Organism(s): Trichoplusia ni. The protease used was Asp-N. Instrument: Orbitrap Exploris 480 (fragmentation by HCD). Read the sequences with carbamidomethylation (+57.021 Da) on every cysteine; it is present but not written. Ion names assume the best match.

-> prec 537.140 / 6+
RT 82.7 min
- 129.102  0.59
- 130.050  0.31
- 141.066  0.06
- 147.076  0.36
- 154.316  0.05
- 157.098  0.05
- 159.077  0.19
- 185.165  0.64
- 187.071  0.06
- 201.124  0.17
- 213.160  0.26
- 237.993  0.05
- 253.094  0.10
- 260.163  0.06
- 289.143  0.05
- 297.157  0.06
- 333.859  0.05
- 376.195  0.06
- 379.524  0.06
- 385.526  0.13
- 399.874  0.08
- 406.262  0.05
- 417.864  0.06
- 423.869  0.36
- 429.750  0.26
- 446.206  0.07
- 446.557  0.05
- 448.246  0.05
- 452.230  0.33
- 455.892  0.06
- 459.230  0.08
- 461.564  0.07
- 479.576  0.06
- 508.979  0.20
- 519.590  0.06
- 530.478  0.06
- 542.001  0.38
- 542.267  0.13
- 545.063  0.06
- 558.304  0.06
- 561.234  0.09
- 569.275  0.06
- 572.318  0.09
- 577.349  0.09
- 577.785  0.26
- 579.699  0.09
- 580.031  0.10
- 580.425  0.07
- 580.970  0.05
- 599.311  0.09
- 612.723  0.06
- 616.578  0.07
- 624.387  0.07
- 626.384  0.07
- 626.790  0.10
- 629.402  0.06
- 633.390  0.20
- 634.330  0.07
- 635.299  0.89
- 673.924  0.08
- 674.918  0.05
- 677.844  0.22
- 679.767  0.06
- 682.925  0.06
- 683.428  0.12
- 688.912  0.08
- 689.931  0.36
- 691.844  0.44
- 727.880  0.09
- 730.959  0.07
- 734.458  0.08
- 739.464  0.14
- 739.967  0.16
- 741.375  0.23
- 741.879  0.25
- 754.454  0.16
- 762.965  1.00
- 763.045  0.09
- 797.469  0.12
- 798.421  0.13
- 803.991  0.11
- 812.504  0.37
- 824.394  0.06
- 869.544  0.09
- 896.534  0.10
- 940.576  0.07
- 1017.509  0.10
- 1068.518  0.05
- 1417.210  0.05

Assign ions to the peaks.
  147.076 y1
  260.163 y2
  629.402 y5
  734.458 y13^2
  762.965 y14^2
  508.979 y14^3
  812.504 y15^2
  542.001 y15^3
  579.699 y16^3
  612.723 y17^3
  187.071 b2
  446.206 b4
  561.234 b5
  1017.509 b9
  577.785 b10^2
  385.526 b10^3
  635.299 b11^2
  423.869 b11^3
  691.844 b12^2
  461.564 b12^3
  741.375 b13^2
  130.050 y1-17
  754.454 y14-17^2
  803.991 y15-17^2
  297.157 b3-18
  569.275 b10-17^2
  626.790 b11-17^2
  159.077 a2
  129.102 int. VG-28
  157.098 int. VG
  185.165 int. IV-28
  213.160 int. IV
  253.094 int. HD
  580.031 y16^3 iso1
  741.879 b13^2 iso1

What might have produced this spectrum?
DAKMDKSQIHDIVLVGGSTRIPKVQKLLQ (confidence 99%)

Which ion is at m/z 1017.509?
m/z 1017.509, ion b9, the first 9 residues (DAKMDKSQI), charge 1+.

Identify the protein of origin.
Heat shock 70 kDa protein cognate 4 (LOC113506423, A0A7E5WY23), residues 325 to 353.